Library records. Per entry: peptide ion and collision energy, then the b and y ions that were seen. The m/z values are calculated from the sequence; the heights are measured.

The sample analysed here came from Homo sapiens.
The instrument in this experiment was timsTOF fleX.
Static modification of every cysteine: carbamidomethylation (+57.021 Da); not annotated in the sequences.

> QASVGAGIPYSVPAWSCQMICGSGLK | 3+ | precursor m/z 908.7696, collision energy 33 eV
317.2183 / 23 <y3>
443.2249 / 14 <b5>
461.2718 / 26 <y5>
497.2464 / 25 <y9++>
514.2620 / 33 <b6>
571.2834 / 10 <b7>
577.2618 / 43 <y10++>
620.7778 / 52 <y11++>
621.3025 / 49 <y6>
684.3675 / 100 <b8>
713.8174 / 32 <y12++>
734.3865 / 24 <y7>
797.8624 / 37 <y14++>
847.3966 / 20 <y15++>
865.4270 / 4 <y8>
944.4836 / 16 <b10>
972.4443 / 22 <y17++>
993.4856 / 16 <y9>
1020.9706 / 57 <y18++>
1031.5156 / 28 <b11>
1106.0234 / 22 <y20++>
1130.5841 / 21 <b12>
1153.5162 / 28 <y10>
1170.0527 / 21 <y22++>
1240.5482 / 15 <y11>
1298.6740 / 3 <b14>
1484.7533 / 4 <b15>
1594.7174 / 25 <y14>

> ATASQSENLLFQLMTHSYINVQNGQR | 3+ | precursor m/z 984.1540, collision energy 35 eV
331.1612 / 58 <b4>
360.1990 / 76 <y3>
459.2198 / 71 <b5>
546.2518 / 71 <b6>
589.7993 / 100 <y10++>
602.3005 / 66 <y5>
658.3287 / 98 <y11++>
675.2944 / 84 <b7>
701.3689 / 88 <y6>
708.8525 / 75 <y12++>
774.3728 / 63 <y13++>
789.3373 / 48 <b8>
815.4119 / 35 <y7>
886.9354 / 75 <b16++>
902.4214 / 54 <b9>
928.4959 / 84 <y8>
930.4515 / 91 <b17++>
968.4783 / 100 <y16++>
1011.9831 / 49 <b18++>
1015.5055 / 78 <b10>
1068.5251 / 73 <b19++>
1125.5466 / 57 <b20++>
1162.5739 / 76 <b11>
1178.5913 / 39 <y10>
1203.1051 / 52 <y20++>
1239.1101 / 58 <b22++>
1246.6212 / 65 <y21++>
1310.6505 / 60 <y22++>
1315.6501 / 25 <y11>
1354.1665 / 81 <y23++>

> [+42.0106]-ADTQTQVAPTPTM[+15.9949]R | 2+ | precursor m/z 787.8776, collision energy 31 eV
330.1296 / 24 <b3>
458.1881 / 43 <b4>
520.2548 / 36 <y4>
559.2358 / 33 <b5>
621.3025 / 15 <y5>
687.2944 / 28 <b6>
718.3552 / 79 <y6>
786.3629 / 53 <b7>
789.3923 / 100 <y7>
857.4000 / 37 <b8>
888.4608 / 34 <y8>
954.4527 / 17 <b9>
1016.5193 / 14 <y9>
1117.5670 / 49 <y10>

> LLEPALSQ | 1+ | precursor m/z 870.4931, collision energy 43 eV
227.1754 / 94 <b2>
515.2824 / 100 <y5>
524.3079 / 43 <b5>
637.3920 / 43 <b6>
644.3250 / 70 <y6>
724.4240 / 52 <b7>

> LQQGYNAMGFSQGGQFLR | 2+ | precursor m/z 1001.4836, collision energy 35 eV
370.2085 / 100 <b3>
620.3515 / 29 <y5>
677.3729 / 84 <y6>
775.3734 / 27 <b7>
892.4636 / 15 <y8>
906.4138 / 63 <b8>
1039.5320 / 99 <y9>
1096.5535 / 96 <y10>
1110.5037 / 69 <b10>
1197.5358 / 47 <b11>
1298.6310 / 64 <y12>
1412.6740 / 74 <y13>

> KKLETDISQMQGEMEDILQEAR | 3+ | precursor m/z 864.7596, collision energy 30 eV
375.1987 / 61 <y3>
503.2572 / 70 <y4>
522.2902 / 54 <b9++>
616.3413 / 100 <y5>
680.3505 / 31 <b12++>
715.3985 / 40 <b6>
744.8718 / 74 <b13++>
810.3920 / 37 <b14++>
839.3822 / 57 <y14++>
844.4523 / 43 <y7>
915.5146 / 70 <b8>
939.4402 / 54 <y16++>
973.4949 / 47 <y8>
1045.5109 / 8 <b18++>
1104.5354 / 30 <y9>
1109.5402 / 72 <b19++>
1418.6581 / 18 <y12>

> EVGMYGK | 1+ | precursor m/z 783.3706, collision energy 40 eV
367.1976 / 63 <y3>
417.1802 / 33 <b4>
498.2381 / 54 <y4>
555.2595 / 100 <y5>
580.2436 / 71 <b5>
637.2650 / 14 <b6>
654.3279 / 36 <y6>

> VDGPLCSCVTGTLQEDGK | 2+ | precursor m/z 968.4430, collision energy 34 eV
576.2624 / 85 <y5>
689.3464 / 100 <y6>
790.3941 / 76 <y7>
1146.4918 / 94 <b11>
1247.5394 / 25 <b12>
1360.6235 / 68 <b13>

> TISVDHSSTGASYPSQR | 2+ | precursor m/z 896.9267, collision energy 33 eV
487.2623 / 82 <y4>
516.2664 / 100 <b5>
827.3893 / 18 <b8>
865.4163 / 93 <y8>
928.4371 / 93 <b9>
1140.5280 / 93 <y11>

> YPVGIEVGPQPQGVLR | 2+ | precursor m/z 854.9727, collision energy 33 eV
360.1918 / 47 <b3>
530.2973 / 40 <b5>
659.3399 / 40 <b6>
669.4042 / 61 <y6>
758.4083 / 18 <b7>
815.4298 / 17 <b8>
894.5156 / 78 <y8>
912.4825 / 38 <b9>
951.5370 / 44 <y9>
1040.5411 / 22 <b10>
1050.6055 / 100 <y10>
1179.6481 / 42 <y11>
1349.7535 / 34 <y13>